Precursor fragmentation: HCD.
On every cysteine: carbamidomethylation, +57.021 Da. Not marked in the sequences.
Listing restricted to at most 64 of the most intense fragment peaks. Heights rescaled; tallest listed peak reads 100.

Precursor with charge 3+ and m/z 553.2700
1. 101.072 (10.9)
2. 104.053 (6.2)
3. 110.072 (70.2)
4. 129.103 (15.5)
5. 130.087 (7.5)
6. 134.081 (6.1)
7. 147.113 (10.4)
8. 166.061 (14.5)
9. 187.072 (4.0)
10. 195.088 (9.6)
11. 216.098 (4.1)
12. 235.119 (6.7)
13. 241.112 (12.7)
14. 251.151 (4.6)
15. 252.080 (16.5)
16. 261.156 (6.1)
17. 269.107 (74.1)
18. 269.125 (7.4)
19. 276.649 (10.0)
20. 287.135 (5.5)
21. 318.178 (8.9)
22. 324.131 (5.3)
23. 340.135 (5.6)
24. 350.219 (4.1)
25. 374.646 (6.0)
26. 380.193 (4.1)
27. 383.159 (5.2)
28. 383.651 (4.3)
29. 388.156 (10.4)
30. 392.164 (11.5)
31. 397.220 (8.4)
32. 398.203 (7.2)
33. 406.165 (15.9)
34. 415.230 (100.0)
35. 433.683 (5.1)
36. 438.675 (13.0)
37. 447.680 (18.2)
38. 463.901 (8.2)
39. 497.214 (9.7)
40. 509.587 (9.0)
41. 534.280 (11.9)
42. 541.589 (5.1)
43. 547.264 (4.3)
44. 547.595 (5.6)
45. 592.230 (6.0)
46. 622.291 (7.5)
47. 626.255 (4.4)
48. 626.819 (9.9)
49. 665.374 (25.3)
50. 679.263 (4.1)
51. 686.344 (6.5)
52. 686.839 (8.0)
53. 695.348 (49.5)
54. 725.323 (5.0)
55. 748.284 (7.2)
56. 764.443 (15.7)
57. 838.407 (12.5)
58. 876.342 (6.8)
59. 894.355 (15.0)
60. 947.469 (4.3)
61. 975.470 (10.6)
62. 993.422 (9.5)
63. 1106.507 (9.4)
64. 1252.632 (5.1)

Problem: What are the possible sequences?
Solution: MHHGESSQVLHPGNK
Confidence: 99%

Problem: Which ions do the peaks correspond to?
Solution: Q immonium 101.07; M immonium 104.05; H immonium 110.07; y1-H2O 129.10; y1-NH3 130.09; y1 147.11; internal GE 187.07; internal HG 195.09; internal SQ 216.10; internal HP 235.12; a2 241.11; internal LH 251.15; y2 261.16; b2 269.11; internal PGN 269.13; y5^2 276.65; y3 318.18; internal HGE 324.13; b6^2 340.14; internal VLH 350.22; b7-H2O^2 374.65; b7^2 383.65; b3-H2O 388.16; y4-H2O 397.22; y4-NH3 398.20; b3 406.17; y4 415.23; b8-H2O^2 438.68; b8^2 447.68; y13^3 463.90; b9^2 497.21; y14^3 509.59; precursor-H2O^3 547.26; precursor-NH3^3 547.60; b5 592.23; b11^2 622.29; y12^2 626.82; y6 665.37; b6 679.26; y13-H2O^2 686.34; y13-NH3^2 686.84; y13^2 695.35; b7-H2O 748.28; y7 764.44; b8-H2O 876.34; b8 894.36; b9 993.42; b10 1106.51; y12 1252.63